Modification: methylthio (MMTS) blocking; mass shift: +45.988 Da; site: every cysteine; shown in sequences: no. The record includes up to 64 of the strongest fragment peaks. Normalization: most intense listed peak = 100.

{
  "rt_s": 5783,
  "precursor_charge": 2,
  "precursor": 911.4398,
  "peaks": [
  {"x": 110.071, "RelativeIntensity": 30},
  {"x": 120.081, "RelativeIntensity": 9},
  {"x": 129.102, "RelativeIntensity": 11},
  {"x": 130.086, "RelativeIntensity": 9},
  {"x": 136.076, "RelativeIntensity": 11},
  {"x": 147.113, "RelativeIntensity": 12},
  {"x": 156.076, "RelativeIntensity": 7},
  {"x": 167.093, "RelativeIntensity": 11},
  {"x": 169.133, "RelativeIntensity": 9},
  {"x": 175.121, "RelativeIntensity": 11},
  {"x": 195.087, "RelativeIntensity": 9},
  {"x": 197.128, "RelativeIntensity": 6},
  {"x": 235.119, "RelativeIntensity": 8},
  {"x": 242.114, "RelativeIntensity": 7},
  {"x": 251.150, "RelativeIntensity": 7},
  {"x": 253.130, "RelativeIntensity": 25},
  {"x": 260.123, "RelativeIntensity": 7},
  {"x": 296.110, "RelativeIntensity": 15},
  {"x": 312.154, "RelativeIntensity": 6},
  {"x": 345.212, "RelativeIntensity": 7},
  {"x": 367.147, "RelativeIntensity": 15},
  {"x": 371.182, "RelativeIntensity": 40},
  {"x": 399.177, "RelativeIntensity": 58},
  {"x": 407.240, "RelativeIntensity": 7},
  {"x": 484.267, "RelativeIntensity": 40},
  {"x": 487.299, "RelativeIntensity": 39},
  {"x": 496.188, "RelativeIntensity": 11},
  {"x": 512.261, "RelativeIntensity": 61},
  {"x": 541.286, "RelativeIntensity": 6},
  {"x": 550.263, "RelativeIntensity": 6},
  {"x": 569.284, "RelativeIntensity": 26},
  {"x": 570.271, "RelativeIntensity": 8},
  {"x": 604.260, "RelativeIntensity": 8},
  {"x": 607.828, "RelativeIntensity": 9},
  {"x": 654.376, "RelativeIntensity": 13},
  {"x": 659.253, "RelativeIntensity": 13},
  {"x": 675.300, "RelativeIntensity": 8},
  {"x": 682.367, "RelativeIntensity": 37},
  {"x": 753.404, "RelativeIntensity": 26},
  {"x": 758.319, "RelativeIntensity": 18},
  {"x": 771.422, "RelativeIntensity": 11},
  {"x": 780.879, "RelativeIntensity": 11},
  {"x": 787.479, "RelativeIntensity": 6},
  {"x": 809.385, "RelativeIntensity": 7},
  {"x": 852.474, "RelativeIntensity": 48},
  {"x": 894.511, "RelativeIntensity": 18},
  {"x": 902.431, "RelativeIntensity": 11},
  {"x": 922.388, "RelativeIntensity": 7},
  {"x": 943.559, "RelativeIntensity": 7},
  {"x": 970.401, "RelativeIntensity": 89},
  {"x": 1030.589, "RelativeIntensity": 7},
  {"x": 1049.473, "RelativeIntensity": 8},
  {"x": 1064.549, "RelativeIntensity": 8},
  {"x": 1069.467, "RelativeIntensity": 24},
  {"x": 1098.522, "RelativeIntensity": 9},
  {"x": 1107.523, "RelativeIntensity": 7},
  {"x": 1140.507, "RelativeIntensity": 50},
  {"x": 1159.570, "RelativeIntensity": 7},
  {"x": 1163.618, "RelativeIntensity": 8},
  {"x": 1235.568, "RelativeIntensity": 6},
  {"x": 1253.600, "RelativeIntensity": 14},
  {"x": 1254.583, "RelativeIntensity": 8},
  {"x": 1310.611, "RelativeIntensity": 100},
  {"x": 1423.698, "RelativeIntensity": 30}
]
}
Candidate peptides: {"GFGHIGIAVPDVYEACK": "99%"}
Chemical formula: C82H124N20O23S2; Calculated mass: 1820.8590 Da; Precursor error: +3.3 ppm; From protein: Lactoylglutathione lyase (Glo1, Q6P7Q4); Location: 124-140; Observed mass: 1820.865 Da; Order taken from the database: G1-F2, P10-D11
Peak labels: 1310.611 y12 | 970.401 y8 | 512.261 b5 | 399.177 b4 | 1140.507 y10 | 852.474 b9 | 484.267 a5 | 371.182 a4 | 682.367 b7 | 1423.698 y13 | 110.071 imm. H | 569.284 b6 | 753.404 b8 | 1069.467 y9 | 758.319 y6 | 367.147 y3 | 296.110 y2 | 1253.600 y11 | 659.253 y5 | 654.376 a7 | 147.113 y1 | 496.188 y4 | 902.431 prec-H2O++ | 136.076 imm. Y | 129.102 y1-H2O | 167.093 GH-CO internal | 780.879 y14++ | 120.081 imm. F | 195.087 GH internal | 130.086 y1-NH3 | 169.133 VP-CO internal | 604.260 PDVYE internal | 1064.549 b11 | 675.300 PDVYEA internal | 1163.618 b12 | 809.385 y15++ | 251.150 HI internal | 312.154 VPD internal | 197.128 VP internal | 541.286 a6 | 1235.568 y11-H2O

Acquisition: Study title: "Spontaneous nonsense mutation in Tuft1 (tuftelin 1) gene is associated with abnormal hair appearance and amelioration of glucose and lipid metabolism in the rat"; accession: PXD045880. Derived from Rattus norvegicus. Enzyme used for proteolysis: trypsin. MS2 spectra: HCD, acquired on Orbitrap Exploris 480.